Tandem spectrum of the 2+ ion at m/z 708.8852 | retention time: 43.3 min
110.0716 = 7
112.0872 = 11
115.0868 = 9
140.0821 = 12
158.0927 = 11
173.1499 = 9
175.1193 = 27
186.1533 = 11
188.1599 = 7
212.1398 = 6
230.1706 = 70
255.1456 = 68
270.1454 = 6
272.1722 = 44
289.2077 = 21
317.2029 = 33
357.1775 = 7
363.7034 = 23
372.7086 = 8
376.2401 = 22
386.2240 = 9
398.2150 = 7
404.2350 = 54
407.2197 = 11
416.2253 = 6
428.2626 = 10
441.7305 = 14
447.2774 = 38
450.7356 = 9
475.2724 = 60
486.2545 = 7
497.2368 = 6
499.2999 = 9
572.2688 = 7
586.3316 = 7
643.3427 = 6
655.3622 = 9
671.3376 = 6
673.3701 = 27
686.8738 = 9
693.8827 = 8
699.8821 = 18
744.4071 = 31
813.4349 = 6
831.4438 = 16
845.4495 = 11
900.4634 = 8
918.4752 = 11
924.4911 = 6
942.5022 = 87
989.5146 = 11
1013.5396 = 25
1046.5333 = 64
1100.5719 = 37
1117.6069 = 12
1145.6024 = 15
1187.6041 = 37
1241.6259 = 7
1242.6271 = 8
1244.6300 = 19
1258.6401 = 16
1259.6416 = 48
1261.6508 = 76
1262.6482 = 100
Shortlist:
1. [TMT6plex]-SSAPTASSAGVPR - confident
Molecular formula: C56[13C]4H102N17[15N]O21 | Calculated monoisotopic mass: 1415.7571 Da | Error: -0.9 ppm | Matched intensity: 66% | Bond coverage: 12 of 12 | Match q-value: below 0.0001 | Measured neutral mass: 1415.756 Da
Fragment ions: 175.1193 -> y1, 272.1722 -> y2, 428.2626 -> y4, 499.2999 -> y5, 586.3316 -> y6, 372.7086 -> y8++, 845.4495 -> y9, 942.5022 -> y10, 1013.5396 -> y11, 1100.5719 -> y12, 317.2029 -> b1, 404.2350 -> b2, 475.2724 -> b3, 673.3701 -> b5, 744.4071 -> b6, 831.4438 -> b7, 918.4752 -> b8, 989.5146 -> b9, 1046.5333 -> b10, 1145.6024 -> b11, 158.0927 -> y1-NH3, 255.1456 -> y2-NH3, 363.7034 -> y8-H2O++, 924.4911 -> y10-H2O, 386.2240 -> b2-H2O, 655.3622 -> b5-H2O, 813.4349 -> b7-H2O, 900.4634 -> b8-H2O, 289.2077 -> a1, 376.2401 -> a2, 447.2774 -> a3, 1117.6069 -> a11, 699.8821 -> prec-H2O++, 270.1454 -> internal-APT, 357.1775 -> internal-SAPT, 112.0872 -> imm. R-NH3, 230.1706 -> whole tag

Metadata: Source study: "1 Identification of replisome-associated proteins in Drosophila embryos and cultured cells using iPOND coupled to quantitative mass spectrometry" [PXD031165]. Organism(s): Drosophila melanogaster. For digestion, trypsin was used. Fragmented by HCD.